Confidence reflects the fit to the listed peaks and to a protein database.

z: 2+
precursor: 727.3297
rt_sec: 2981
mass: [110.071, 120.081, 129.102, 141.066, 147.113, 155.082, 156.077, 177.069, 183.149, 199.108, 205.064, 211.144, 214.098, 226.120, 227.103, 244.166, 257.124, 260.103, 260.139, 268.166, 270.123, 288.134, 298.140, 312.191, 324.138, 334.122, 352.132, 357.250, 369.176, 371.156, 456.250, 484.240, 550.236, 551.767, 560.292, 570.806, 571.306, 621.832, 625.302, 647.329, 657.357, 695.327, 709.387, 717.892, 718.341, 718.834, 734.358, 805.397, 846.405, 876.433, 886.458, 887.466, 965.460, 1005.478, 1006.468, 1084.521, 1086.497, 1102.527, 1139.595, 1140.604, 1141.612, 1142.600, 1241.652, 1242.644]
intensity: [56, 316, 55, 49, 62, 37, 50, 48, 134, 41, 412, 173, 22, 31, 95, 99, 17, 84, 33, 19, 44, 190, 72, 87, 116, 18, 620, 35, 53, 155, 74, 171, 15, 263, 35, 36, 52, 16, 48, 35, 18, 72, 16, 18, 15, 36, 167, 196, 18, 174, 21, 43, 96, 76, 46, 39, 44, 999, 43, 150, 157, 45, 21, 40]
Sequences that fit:
  M[Oxidation]GFPEAASSFRTH: high
Mods: oxidation on M1; Calculated mass: 1452.6456 Da; Precursor error: -0.5 ppm; Bond coverage: 10 of 12; From protein: Sterol carrier protein 2 (SCP2, P22307); Organism: Homo sapiens; Measured neutral mass: 1452.645 Da
Peak labels:
- 110.071: imm H
- 120.081: imm F
- 141.066: b2-CH4SO
- 156.077: y1
- 177.069: a2
- 199.108: internal-PE-CO
- 205.064: b2
- 227.103: internal-PE
- 257.124: y2
- 288.134: b3-CH4SO
- 298.140: internal-PEA
- 324.138: a3
- 334.122: b3-H2O
- 352.132: b3
- 369.176: internal-PEAA
- 551.767: y10²⁺
- 560.292: y4
- 625.302: y11²⁺
- 647.329: y5
- 695.327: prec-CH4SO²⁺
- 734.358: y6
- 805.397: y7
- 876.433: y8
- 1005.478: y9
- 1084.521: y10-H2O
- 1102.527: y10

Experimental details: The sample analysed here came from Homo sapiens. Sample conditions: method: Q Exactive, LC-MS/MS. Ion dissociation was performed by HCD.